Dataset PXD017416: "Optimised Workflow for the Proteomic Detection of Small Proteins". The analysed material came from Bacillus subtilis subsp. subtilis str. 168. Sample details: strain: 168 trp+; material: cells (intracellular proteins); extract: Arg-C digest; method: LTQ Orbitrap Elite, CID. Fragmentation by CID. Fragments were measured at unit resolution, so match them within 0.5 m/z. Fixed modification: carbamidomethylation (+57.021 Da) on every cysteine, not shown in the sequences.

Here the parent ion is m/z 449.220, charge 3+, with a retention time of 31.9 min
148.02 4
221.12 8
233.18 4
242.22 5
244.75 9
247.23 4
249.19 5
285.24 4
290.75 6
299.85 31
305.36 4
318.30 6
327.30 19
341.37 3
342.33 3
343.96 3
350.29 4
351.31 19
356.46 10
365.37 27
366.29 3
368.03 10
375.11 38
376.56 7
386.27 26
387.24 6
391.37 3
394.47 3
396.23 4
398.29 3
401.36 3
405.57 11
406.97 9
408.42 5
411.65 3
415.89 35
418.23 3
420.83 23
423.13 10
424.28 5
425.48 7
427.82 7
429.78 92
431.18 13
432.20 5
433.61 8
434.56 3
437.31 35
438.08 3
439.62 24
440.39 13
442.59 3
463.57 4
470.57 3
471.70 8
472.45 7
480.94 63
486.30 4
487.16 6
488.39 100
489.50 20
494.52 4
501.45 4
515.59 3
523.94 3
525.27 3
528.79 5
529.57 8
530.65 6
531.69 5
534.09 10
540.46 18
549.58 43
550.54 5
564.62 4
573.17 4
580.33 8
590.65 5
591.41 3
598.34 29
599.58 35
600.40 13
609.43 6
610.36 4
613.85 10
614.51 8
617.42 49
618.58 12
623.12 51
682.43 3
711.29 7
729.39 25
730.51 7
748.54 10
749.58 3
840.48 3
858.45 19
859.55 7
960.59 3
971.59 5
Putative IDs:
1) TFHPDMEIKVE (99%)
Theoretical neutral mass: 1344.6384 Da; Backbone bonds with an ion: 9 of 10; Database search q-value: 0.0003; From protein: Large ribosomal subunit protein uL6 (rplF, P46898); Organism: Bacillus subtilis; Order taken from the database: P4-D5
Fragment assignments: [(221.12, "a2"), (244.75, "y4^2+"), (247.23, "y2"), (249.19, "b2"), (299.85, "b5^2+"), (356.46, "b6-18^2+"), (365.37, "b6^2+"), (375.11, "y6^2+ or y3"), (386.27, "b3"), (387.24, "b3 isotope"), (415.89, "y10^3+"), (420.83, "b7-18^2+"), (429.78, "b7^2+"), (480.94, "y8^2+"), (486.30, "b8^2+"), (488.39, "y4"), (489.50, "y4 isotope"), (540.46, "y9-18^2+"), (549.58, "y9^2+"), (580.33, "b5-18"), (598.34, "b5"), (599.58, "b10^2+"), (613.85, "y10-18^2+"), (617.42, "y5"), (618.58, "y5 isotope"), (623.12, "y10^2+"), (729.39, "b6"), (730.51, "b6 isotope"), (748.54, "y6"), (749.58, "y6 isotope"), (858.45, "b7"), (859.55, "b7 isotope"), (960.59, "y8"), (971.59, "b8")]